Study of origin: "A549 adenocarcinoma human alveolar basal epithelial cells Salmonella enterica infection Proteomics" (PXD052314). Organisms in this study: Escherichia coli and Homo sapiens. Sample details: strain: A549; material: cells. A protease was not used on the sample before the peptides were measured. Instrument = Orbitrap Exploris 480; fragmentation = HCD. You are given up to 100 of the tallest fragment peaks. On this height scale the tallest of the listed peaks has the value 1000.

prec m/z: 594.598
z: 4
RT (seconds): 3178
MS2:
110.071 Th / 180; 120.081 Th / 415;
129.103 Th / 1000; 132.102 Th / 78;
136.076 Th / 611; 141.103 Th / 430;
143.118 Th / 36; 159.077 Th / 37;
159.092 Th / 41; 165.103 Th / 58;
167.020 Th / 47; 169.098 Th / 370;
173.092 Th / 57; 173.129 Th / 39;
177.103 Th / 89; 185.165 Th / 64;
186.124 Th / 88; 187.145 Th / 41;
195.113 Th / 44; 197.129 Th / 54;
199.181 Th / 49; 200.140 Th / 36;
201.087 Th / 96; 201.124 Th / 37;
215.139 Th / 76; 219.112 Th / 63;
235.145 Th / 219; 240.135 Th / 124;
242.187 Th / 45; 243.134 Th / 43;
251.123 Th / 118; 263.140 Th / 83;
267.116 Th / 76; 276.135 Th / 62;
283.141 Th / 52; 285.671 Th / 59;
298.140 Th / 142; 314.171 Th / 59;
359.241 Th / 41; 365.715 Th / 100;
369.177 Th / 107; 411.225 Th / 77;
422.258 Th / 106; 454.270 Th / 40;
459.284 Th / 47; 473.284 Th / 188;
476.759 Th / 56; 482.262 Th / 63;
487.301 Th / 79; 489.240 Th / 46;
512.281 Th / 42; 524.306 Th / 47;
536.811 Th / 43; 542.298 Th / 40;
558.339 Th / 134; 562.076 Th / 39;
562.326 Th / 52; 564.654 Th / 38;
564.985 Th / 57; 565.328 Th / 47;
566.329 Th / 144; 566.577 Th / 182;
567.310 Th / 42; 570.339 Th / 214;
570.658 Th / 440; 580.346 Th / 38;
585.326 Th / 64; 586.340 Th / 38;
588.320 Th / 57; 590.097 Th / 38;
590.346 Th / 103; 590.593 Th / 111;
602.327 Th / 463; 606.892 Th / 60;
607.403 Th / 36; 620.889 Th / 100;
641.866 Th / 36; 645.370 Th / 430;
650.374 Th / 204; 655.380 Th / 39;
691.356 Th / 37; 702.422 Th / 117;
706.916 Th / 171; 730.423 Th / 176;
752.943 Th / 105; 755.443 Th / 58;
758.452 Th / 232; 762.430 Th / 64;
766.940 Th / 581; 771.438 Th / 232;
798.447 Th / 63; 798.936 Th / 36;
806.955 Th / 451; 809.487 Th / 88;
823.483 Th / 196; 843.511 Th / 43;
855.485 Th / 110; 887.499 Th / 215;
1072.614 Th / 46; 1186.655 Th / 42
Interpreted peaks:
y1	132.10
y4	473.28
y5	602.33
y6	730.42
y6++	365.72
y7	843.51
y7++	422.26
b10++	620.89
b11++	702.42
b12++	766.94
b13++	823.48
y2-NH3	243.13
precursor-H2O++++	590.10
precursor-NH3++++	590.35
imm. F	120.08
imm. Y	136.08
precursor-NH3++++ isotope	590.59
Matches:
1. AQRLKFRLNLYELKEGRQI [90%]
Modifications: none; Intensity explained: 28%; Bonds covered: 7 of 18; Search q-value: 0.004; Protein's organism: Homo sapiens; Observed mass: 2374.363 Da
Likely interfering peptide: APAEILNGKEISAQIRA (3+, m/z 594.34): b2 169.10, b3 240.14, y3 359.24, b4 369.18, b5 482.26, y4 487.30, y5 558.34, y6 645.37, y7 758.45, y8 887.50, y10 1072.61, y11 1186.66